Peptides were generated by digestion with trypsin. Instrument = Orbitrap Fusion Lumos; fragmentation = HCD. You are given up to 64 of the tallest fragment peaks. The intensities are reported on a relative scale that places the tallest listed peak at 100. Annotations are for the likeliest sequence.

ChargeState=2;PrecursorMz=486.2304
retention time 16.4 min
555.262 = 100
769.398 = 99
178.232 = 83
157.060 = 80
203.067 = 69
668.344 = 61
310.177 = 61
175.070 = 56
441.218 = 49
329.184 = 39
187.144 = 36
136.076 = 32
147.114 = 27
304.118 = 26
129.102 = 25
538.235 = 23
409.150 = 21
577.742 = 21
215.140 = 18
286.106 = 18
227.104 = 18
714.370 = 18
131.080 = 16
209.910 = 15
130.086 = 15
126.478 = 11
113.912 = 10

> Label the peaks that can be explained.
- 147.11: y(1)
- 310.18: y(2)
- 441.22: y(3)
- 555.26: y(4)
- 668.34: y(5)
- 769.40: y(6)
- 203.07: b(2)
- 304.12: b(3)
- 129.10: y(1)-18
- 130.09: y(1)-17
- 538.24: y(4)-17
- 286.11: b(3)-18
- 175.07: a(2)
- 187.14: int TI-28
- 215.14: int TI
- 329.18: int TIN
- 136.08: Y immonium

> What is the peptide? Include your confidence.
SDTINMYK
P(correct): 99%
Other candidates: none close

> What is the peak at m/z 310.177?
Ion: y(2). m/z: 310.177. Corresponds to the last 2 residues (YK), charge 1+.

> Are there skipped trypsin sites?
No missed sites.